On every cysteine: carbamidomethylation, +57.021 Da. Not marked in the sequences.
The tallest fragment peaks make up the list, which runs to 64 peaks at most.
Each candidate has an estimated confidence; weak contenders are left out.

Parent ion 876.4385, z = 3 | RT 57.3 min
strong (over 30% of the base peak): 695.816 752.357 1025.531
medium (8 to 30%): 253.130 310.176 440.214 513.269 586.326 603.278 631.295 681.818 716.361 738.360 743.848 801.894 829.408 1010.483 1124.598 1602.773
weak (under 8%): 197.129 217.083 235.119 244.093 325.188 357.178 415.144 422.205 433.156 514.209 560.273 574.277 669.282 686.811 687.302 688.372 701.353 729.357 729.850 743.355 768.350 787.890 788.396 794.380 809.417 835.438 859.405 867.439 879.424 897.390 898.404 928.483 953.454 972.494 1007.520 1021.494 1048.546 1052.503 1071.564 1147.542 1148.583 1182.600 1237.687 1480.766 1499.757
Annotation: internal VP at 197.129, b2 at 217.083, internal NE at 244.093, y2 at 310.176, internal PVGA at 325.188, internal NEL at 357.178, b4-H2O at 415.144, b4 at 433.156, internal PVGAD at 440.214, y9 2+ at 513.269, b5-H2O at 514.209, b10 2+ at 574.277, y4 at 586.326, internal PVGADY at 603.278, b11 2+ at 631.295, b6 at 669.282, b12-H2O 2+ at 686.811, b12-NH3 2+ at 687.302, b12 2+ at 695.816, y5 at 701.353, b13-H2O 2+ at 743.355, b13-NH3 2+ at 743.848, b13 2+ at 752.357, b7 at 768.350, b14 2+ at 801.894, y14 2+ at 809.417, y7 at 829.408, b8 at 897.390, y8 at 928.483, y9-H2O at 1007.520, b9 at 1010.483, b19 2+ at 1021.494, y9 at 1025.531, y18 2+ at 1048.546, y10 at 1124.598, b10 at 1147.542, y11 at 1237.687, y13 at 1480.766, b14 at 1602.773
Match: DTDTVHVELHNELVPVGADYIYK
Estimated probability: 0.99
Chemical formula: C118H179N29O39
Precursor error: +0.8 ppm
Share of listed intensity explained: 80%
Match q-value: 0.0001
From protein: Vitellogenin domain-containing protein (PSYICH_LOCUS4632, A0A9P0G871)
Residues: 2748-2770
Precursor neutral mass: 2626.294 Da
Residues whose order the peaks leave open: D1-T2, D3-T4, G17-A18, Y20-I21, Y22-K23

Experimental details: The origin of the sample is Psylliodes chrysocephalus. Sample details: material: whole body, adult females (pool of 4). Digestion: trypsin. Instrument used: Q Exactive. Fragmentation used: HCD.